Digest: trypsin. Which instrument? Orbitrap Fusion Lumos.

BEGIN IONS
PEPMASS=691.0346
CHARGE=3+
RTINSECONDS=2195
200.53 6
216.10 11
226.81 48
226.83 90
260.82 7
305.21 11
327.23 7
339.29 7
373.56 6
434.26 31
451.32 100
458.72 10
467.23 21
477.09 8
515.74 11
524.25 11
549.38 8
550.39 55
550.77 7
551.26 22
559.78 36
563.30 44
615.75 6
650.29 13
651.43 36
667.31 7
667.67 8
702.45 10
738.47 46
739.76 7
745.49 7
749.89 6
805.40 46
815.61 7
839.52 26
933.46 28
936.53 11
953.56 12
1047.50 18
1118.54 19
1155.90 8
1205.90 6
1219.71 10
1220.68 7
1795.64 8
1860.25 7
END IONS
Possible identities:
  [+304.2071]-EEQNQNANTSTVK[+304.2071] | high, 99%
Formula: C73[13C]14H145N21[15N]4O32
Calculated mass: 2070.0839 Da
Mass error: -0.9 ppm
Explained intensity: 54%
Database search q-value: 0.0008
From protein: Uncharacterized protein (Bd2005, Q6MLK3)
Protein's organism: Bdellovibrio bacteriovorus
Matched peaks:
  216.10 int. NT
  305.21 tag ion
  434.26 b1
  451.32 y1
  550.39 y2
  563.30 b2
  651.43 y3
  738.47 y4
  805.40 b4
  839.52 y5
  933.46 b5
  936.53 y6-NH3
  953.56 y6
  1047.50 b6
  1118.54 b7